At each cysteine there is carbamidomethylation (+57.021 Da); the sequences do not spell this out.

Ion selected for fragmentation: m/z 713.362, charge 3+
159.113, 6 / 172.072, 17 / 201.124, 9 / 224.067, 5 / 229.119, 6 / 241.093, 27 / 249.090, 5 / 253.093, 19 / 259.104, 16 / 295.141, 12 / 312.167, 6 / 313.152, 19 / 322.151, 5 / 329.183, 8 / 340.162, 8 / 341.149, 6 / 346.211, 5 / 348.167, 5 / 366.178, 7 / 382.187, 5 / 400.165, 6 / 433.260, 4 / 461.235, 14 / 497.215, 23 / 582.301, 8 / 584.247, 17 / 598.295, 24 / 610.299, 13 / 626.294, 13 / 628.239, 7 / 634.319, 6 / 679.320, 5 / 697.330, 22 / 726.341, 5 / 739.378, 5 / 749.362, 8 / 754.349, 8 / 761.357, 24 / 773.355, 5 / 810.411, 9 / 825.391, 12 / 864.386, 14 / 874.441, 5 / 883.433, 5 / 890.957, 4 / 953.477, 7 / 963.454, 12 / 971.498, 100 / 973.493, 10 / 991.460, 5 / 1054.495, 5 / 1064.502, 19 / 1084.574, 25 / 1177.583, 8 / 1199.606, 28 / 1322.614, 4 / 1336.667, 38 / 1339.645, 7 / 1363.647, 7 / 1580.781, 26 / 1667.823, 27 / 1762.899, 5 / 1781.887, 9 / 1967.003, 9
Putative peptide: GNSVISPFHDIPLYHDQAK
Certainty: very high, 99%
Modifications: none
Calculated monoisotopic mass: 2137.0593 Da
Matched intensity: 66%
Bonds covered: 14 of 18
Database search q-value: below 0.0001
Source protein: Inorganic pyrophosphatase (g.23626, A0A1B6EPR7)
Neutral mass: 2137.064 Da
What each peak is: 172.072: b2, 201.124: y2-NH3, 229.119: int(DI), 241.093: b3-H2O, 253.093: int(HD), 259.104: b3, 329.183: y3-NH3, 340.162: b4-H2O, 341.149: b4-NH3, 346.211: y3, 366.178: int(HDI), 382.187: int(PFH), 400.165: int(FHD), 461.235: y4, 497.215: int(PFHD), 598.295: y5, 610.299: int(PFHDI), 626.294: int(PLYHD), 754.349: int(PLYHDQ), 761.357: y6, 874.441: y7, 890.957: y15^2+, 953.477: y8-H2O, 971.498: y8, 1054.495: b10, 1084.574: y9, 1199.606: y10, 1336.667: y11, 1580.781: y13, 1667.823: y14, 1762.899: y15-H2O, 1967.003: y17

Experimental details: The sample: organism: Cuerna striata; material: spermatostyles (pooled from several males); extract: SDS-PAGE gel slice, in-gel tryptic digest; fraction: gel slice 4. The peptides result from digestion with trypsin. Note that the instrument was Orbitrap Fusion Lumos.